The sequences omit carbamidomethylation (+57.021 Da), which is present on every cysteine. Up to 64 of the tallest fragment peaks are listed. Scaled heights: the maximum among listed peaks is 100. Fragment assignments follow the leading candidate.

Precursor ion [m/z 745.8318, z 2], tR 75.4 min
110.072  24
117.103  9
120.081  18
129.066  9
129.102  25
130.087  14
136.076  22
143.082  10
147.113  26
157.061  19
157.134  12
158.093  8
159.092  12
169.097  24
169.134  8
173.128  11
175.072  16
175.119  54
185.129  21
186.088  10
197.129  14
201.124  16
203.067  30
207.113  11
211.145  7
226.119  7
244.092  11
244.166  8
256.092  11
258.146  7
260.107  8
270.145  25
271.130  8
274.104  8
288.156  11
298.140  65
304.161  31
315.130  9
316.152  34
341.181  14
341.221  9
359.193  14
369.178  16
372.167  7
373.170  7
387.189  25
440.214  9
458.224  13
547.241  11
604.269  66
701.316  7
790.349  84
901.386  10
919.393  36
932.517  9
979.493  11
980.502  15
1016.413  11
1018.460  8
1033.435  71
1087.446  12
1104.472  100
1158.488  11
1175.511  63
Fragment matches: 175.119 y1 +R, 304.161 y2 +E, 604.269 y5 +GNE, 790.349 y6 +W, 919.393 y7 +E, 1033.435 y8 +N, 1104.472 y9 +A, 1175.511 y10 +A, 203.067 b2 +N(+0.98)S, 316.152 b3 +L, 387.189 b4 +A, 458.224 b5 +A, 701.316 b7 +NE, 158.093 y1-17, 901.386 y7-18, 1016.413 y8-17, 1087.446 y9-17, 1158.488 y10-17, 298.140 b3-18, 369.178 b4-18, 440.214 b5-18, 175.072 a2, 288.156 a3, 359.193 a4, 143.082 int. AA, 157.134 int. LA-28, 173.128 int. SL-28, 185.129 int. LA, 186.088 int. AN, 201.124 int. SL, 244.092 int. NE, 315.130 int. ANE, 159.092 imm W
Proposed peptide: N(+0.98)SLAANEWGNEER
Probability: 99%
Molecular formula: C61H91N19O25 | Intensity explained: 69% | Cleavages seen: 9 of 12 | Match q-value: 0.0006 | Protein: 32 kDa beta-galactoside-binding lectin (lec-1, P36573) | Residues: 206-218 | Protein's organism: Caenorhabditis elegans | Neutral mass: 1489.649 Da | Order not shown by the fragments: N1-S2, G9-E11

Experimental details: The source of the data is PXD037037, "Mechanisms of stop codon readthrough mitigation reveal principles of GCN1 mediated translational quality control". The study's record names Caenorhabditis elegans and Homo sapiens. Enzyme used for proteolysis: trypsin. Recorded with HCD fragmentation (instrument: Q Exactive HF).